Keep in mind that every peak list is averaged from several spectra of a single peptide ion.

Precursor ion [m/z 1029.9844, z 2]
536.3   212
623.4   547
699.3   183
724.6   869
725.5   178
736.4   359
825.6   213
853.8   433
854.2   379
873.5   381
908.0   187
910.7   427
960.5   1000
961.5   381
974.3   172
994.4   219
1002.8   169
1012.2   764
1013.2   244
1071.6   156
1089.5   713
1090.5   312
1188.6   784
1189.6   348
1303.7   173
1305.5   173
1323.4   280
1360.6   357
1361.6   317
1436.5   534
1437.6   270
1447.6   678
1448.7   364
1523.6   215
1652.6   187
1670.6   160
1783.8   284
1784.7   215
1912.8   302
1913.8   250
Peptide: Q[Gln->pyro-Glu]QLGSDSGDVESHLSFLEK - secure, 99%
Chemical formula: C88H135N23O34; Calculated monoisotopic mass: 2057.9542 Da; From protein: Apolipoprotein A-IV (Apoa4, P02651); Residues: 327-345; Organism: Rattus norvegicus; Order not fixed by the main ion series: S5-D6
Ions assigned:
mz,ion
536.3,y4
623.4,y5
736.4,y6
873.5,y7
960.5,y8
1089.5,y9
1188.6,y10
1303.7,y11
1360.6,y12
1447.6,y13
724.6,y13++
825.6,y15++
853.8,y16++
910.7,y17++
974.3,y18++
699.3,b7
1323.4,b13
1436.5,b14
1523.6,b15
1670.6,b16
1783.8,b17
1912.8,b18
1071.6,y9-H2O
1305.5,b13-H2O
1652.6,b16-H2O
961.5,y8 13C
1090.5,y9 13C
1189.6,y10 13C
1361.6,y12 13C
1437.6,b14 13C
1448.7,y13 13C
1784.7,b17 13C
1913.8,b18 13C

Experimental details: Origin (species): Rattus norvegicus. Fragment ions were generated by CID. MS2 resolution: low (0.5 m/z tolerance).